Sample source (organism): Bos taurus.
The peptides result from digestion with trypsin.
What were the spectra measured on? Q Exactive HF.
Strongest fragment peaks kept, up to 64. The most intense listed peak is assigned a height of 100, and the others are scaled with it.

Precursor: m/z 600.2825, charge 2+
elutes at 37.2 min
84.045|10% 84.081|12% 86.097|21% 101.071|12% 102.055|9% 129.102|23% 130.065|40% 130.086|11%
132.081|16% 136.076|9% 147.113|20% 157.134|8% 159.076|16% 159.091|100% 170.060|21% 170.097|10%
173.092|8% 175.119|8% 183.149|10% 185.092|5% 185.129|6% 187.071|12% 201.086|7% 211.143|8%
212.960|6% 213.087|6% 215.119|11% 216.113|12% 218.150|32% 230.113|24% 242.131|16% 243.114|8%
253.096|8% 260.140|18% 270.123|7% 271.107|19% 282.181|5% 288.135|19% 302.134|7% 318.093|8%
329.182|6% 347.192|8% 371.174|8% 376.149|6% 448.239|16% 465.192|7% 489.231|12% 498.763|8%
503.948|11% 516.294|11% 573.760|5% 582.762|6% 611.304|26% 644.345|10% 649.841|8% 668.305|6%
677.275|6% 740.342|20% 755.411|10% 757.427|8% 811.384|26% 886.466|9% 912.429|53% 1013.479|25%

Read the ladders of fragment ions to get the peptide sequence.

The precursor ion at m/z 600.2825 carries charge 2+, so its neutral mass is 1198.550 Da.

y series (read from the C-terminus; start 19.018, water plus a proton):
y1 147.113: +128.095 = K
y2 218.150: +71.037 = A
y3 347.192: +129.042 = E
y4 448.239: +101.047 = T
y5 611.304: +163.065 = Y
y6 740.342: +129.038 = E
y7 811.384: +71.042 = A
y8 912.429: +101.045 = T
y9 1013.479: +101.050 = T
Delta (MH+ - last y): 186.08 = W

Assigned peptide WTTAEYTEAK, theoretical mass 1198.551 Da.

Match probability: 99%
Assignments:
mz,ion
159.091,imm(W)
912.429,y8
218.150,y2
611.304,y5
811.384,y7
1013.479,y9
129.102,y1-H2O
147.113,y1
740.342,y6
288.135,b2
260.140,a2
448.239,y4
84.081,imm(K-NH3)
130.086,y1-NH3
84.045,imm(E-H2O)
102.055,imm(E)
136.076,imm(Y)
173.092,internal TA
371.174,b3-H2O
347.192,y3
302.134,internal TAE
201.086,internal AE
270.123,b2-H2O
329.182,y3-H2O